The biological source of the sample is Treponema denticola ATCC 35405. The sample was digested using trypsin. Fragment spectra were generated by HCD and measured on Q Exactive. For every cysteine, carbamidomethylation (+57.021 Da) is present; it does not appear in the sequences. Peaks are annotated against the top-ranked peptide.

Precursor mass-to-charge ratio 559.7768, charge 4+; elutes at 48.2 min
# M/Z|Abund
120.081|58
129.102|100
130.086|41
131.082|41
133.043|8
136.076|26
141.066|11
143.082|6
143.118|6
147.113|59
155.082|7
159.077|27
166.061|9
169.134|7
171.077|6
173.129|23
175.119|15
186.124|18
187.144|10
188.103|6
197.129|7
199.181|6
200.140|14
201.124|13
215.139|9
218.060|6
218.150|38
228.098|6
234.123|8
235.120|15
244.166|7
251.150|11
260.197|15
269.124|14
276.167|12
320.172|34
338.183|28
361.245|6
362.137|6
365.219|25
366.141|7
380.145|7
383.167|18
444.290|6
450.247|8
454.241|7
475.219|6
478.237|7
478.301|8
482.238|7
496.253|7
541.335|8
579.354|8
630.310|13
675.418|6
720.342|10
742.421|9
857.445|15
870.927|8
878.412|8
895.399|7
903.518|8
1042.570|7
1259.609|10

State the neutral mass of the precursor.
2235.078 Da, the result of (m/z minus 1.00728) times 4.

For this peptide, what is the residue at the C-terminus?
K, lysine.

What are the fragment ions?
m/z 147.113: y1 +K
m/z 218.150: y2 +A
m/z 365.219: y3 +F
m/z 478.301: y4 +L
m/z 579.354: y5 +T
m/z 742.421: y6 +Y
m/z 857.445: y7 +D
m/z 1042.570: y9 +GK
m/z 1259.609: y11 +GC
m/z 630.310: y11++
m/z 870.927: y16++
m/z 159.077: b2 +GT
m/z 496.253: b5 +SIH
m/z 878.412: b9
m/z 129.102: y1-H2O
m/z 130.086: y1-NH3
m/z 200.140: y2-H2O
m/z 201.124: y2-NH3
m/z 141.066: b2-H2O
m/z 228.098: b3-H2O
m/z 478.237: b5-H2O
m/z 131.082: a2
m/z 155.082: int(PG)
m/z 186.124: int(GK)
m/z 187.144: int(TL-CO)
m/z 197.129: int(TL-H2O)
m/z 215.139: int(TL)
m/z 218.060: int(GC)
m/z 235.120: int(HP)
m/z 251.150: int(IH)
m/z 269.124: int(PGN)
m/z 320.172: int(SIH-H2O)
m/z 338.183: int(SIH)
m/z 362.137: int(DYT-H2O)
m/z 380.145: int(DYT)
m/z 383.167: int(PGNN)
m/z 482.238: int(PGNNV)
m/z 120.081: imm F
m/z 133.043: imm C(cam)
m/z 136.076: imm Y

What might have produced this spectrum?
GTSIHPGNNVGCGKDYTLFAK
ID confidence: confident

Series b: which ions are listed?
b2, b5 and b9.